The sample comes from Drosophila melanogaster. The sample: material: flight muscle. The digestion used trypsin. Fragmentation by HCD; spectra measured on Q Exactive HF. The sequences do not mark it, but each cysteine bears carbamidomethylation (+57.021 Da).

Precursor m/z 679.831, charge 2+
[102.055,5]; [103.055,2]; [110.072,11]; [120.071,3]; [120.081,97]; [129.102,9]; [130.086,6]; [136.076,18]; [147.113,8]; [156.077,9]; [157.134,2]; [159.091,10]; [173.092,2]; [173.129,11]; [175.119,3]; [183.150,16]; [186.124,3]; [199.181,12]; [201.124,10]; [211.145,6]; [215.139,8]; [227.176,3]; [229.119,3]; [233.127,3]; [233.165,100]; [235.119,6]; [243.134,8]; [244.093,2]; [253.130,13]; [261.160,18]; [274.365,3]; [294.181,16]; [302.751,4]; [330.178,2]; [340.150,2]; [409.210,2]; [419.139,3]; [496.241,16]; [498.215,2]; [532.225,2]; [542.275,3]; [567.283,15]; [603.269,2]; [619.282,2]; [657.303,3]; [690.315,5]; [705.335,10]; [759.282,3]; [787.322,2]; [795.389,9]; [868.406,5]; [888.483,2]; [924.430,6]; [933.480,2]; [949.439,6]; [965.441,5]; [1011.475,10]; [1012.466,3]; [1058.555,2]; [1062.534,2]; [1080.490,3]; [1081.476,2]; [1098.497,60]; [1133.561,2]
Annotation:
mz,ion
147.113,y1
294.181,y2
409.210,y3
496.241,y4
567.283,y5
795.389,y7
924.430,y8
1098.497,y10
261.160,b2
129.102,y1-H2O
130.086,y1-NH3
1080.490,y10-H2O
1081.476,y10-NH3
330.178,b3-H2O
233.165,a2
173.129,int. IS-CO
201.124,int. IS
229.119,int. DL
419.139,int. SSED
102.055,immonium E
120.081,immonium F
Proposed peptide: FISSEDLASDFK [near certain]
Calculated mass: 1357.6402 Da | Explained intensity: 64% | Backbone bonds with an ion: 8 of 11 | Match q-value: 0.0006 | Order taken from the database: F1-I2, D6-L7